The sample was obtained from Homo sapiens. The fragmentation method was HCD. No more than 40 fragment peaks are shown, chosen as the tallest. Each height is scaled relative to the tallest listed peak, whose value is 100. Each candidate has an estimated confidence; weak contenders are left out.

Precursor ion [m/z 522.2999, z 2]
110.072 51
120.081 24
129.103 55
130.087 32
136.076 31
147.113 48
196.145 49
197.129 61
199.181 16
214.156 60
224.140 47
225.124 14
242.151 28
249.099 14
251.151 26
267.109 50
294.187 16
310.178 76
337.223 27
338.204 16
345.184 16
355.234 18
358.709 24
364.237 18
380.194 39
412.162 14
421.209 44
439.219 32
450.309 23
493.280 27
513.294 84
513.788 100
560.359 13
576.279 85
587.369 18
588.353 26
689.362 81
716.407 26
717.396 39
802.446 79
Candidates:
* QLILHEYK, probability 99%
Modifications: none
Formula: C49H78N12O13
Calculated mass: 1042.5811 Da
Share of listed intensity explained: 89%
Backbone bonds with an ion: 6 of 7
Species: Homo sapiens
Precursor neutral mass: 1042.585 Da
Annotated peaks:
110.072 51 H immonium
120.081 24 ?
129.103 55 y1-H2O
130.087 32 y1-NH3
136.076 31 Y immonium
147.113 48 y1
196.145 49 ?
197.129 61 ?
199.181 16 ?
214.156 60 a2
224.140 47 b2-H2O
225.124 14 b2-NH3
242.151 28 b2
249.099 14 internal-HE-H2O
251.151 26 internal-LH
267.109 50 internal-HE
294.187 16 b5-H2O 2+
310.178 76 y2
337.223 27 b3-H2O
338.204 16 b3-NH3
345.184 16 y5 2+
355.234 18 b3
358.709 24 b6-H2O 2+
364.237 18 internal-ILH
380.194 39 internal-LHE
412.162 14 ?
421.209 44 y3-H2O
439.219 32 y3
450.309 23 b4-H2O
493.280 27 internal-ILHE
513.294 84 prec-H2O 2+
513.788 100 prec-NH3 2+
560.359 13 ?
576.279 85 y4
587.369 18 b5-H2O
588.353 26 b5-NH3
689.362 81 y5
716.407 26 b6-H2O
717.396 39 b6-NH3
802.446 79 y6